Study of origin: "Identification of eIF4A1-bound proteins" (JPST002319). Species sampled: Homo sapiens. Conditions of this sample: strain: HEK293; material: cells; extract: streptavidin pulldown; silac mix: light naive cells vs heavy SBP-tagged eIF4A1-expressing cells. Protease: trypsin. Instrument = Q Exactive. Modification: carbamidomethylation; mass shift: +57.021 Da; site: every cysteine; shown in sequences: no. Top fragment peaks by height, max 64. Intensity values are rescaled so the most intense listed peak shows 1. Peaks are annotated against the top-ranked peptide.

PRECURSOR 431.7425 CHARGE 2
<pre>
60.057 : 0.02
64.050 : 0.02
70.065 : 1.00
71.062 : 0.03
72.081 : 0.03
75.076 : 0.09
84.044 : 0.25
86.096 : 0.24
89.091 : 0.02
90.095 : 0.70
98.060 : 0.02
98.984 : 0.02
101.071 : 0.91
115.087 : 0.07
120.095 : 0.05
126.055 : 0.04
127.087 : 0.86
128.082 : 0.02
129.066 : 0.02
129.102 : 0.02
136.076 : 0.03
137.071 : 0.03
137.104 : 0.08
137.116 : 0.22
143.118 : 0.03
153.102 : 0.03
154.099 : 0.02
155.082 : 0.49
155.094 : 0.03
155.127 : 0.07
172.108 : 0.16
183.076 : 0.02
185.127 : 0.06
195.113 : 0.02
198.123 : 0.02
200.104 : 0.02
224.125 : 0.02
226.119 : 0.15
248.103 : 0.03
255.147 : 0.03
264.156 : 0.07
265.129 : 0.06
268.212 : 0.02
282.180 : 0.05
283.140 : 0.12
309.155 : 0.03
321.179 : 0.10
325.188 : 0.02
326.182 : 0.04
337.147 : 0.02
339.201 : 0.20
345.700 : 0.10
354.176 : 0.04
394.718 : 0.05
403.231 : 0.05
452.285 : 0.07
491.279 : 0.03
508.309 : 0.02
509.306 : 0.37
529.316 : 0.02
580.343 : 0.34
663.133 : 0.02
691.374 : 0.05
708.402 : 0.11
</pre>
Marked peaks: y_1+ +R[Label:13C(6)15N(4)] (185.127); y_2+ +P (282.180); y_3+ +G (339.201); y_4+ +L (452.285); y_5+ +G (509.306); y_6+ +A (580.343); y_7+ +Q (708.402); y_8++ +P (403.231); b_2+ +GP (155.082); b_3+ +Q (283.140); b_4+ +A (354.176); y_7-NH3+ (691.374); y_8-NH3++ (394.718); b_2-H2O+ (137.071); b_3-H2O+ (265.129); b_4-NH3+ (337.147); a_2+ (127.087); a_3+ (255.147); a_4+ (326.182); int AG (129.066); int QA-CO (172.108); int PQ-CO (198.123); int QA (200.104); int PQ (226.119); int GLGP (325.188); imm. P (70.065); imm. Q-NH3 (84.044); imm. L/I (86.096); imm. Q (101.071)
Best candidate: GPQAGLGPR[Label:13C(6)15N(4)]
Match confidence: 99%
PTMs: a heavy SILAC label on R9 | Chemical formula: C30[13C]6H61N9[15N]4O11 | Monoisotopic mass: 861.4696 Da | Matched intensity: 73% | Bond coverage: 8 of 8 | Protein's organism: Homo sapiens | Measured neutral mass: 861.470 Da